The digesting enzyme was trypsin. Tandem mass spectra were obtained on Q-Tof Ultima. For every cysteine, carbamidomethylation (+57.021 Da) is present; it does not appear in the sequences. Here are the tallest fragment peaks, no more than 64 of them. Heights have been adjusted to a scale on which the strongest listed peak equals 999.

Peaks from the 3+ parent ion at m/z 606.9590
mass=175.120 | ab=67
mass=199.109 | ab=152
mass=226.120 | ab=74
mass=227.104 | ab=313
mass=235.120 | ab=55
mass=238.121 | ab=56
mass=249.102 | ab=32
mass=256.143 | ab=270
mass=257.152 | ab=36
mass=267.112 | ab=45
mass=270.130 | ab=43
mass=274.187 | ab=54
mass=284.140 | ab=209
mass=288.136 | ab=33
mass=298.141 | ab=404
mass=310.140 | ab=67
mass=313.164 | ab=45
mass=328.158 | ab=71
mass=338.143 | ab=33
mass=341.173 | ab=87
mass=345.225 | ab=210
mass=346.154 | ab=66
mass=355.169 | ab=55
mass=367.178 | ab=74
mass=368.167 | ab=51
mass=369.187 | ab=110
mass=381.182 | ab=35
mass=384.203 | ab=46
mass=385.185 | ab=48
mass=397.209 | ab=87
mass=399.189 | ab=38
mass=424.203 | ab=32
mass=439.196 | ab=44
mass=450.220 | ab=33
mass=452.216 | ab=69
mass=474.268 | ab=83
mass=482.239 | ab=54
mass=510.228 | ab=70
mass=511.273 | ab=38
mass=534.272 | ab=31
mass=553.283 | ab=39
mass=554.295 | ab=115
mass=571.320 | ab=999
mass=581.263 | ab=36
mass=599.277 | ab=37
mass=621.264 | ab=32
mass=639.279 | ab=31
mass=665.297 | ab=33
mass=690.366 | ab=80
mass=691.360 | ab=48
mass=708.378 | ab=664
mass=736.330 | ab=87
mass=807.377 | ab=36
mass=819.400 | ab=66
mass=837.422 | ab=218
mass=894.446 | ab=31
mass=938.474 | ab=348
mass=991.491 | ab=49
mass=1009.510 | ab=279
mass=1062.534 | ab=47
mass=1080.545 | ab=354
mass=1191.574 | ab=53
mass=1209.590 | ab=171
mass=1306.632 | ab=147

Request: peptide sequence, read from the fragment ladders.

For the precursor at m/z 606.9590 in charge state 3+, the neutral mass is 1817.855 Da.

y ladder, starting at 19.018 for water plus a proton, read from the C-terminus:
y1 175.120: +156.102 = R
y2 274.187: +99.067 = V
y3 345.225: +71.038 = A
y4 474.268: +129.043 = E
y5 571.320: +97.052 = P
y6 708.378: +137.058 = H
y7 837.422: +129.044 = E
y8 938.474: +101.052 = T
y9 1009.510: +71.036 = A
y10 1080.545: +71.035 = A
y11 1209.590: +129.045 = E
y12 1306.632: +97.042 = P
Taking the last y ion from MH+ leaves 512.23 = residues left unassigned

Combined: {512.23}PEAATEHPEAVR. These steps give only the mass of each gap.

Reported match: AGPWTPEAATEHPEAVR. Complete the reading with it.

512.23 Da is AGPWT, whose residues add up to 512.238.
Its calculated mass is 1817.870 Da, and the precursor gives 1817.855.

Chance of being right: 99%
Assignments: 175.120 y1 | 274.187 y2 | 345.225 y3 | 474.268 y4 | 571.320 y5 | 708.378 y6 | 837.422 y7 | 938.474 y8 | 1009.510 y9 | 1080.545 y10 | 1209.590 y11 | 1306.632 y12 | 226.120 b3 | 554.295 y5-NH3 | 690.366 y6-H2O | 691.360 y6-NH3 | 819.400 y7-H2O | 991.491 y9-H2O | 1062.534 y10-H2O | 1191.574 y11-H2O | 199.109 internal-TP | 227.104 internal-PE | 235.120 internal-HP | 249.102 internal-EH-H2O | 256.143 internal-PW-CO | 267.112 internal-EH | 284.140 internal-PW | 288.136 internal-WT | 298.141 internal-PEA | 367.178 internal-PWT-H2O | 385.185 internal-PWT | 397.209 internal-PEAV | 399.189 internal-TPEA | 439.196 internal-ATEH | 482.239 internal-PWTP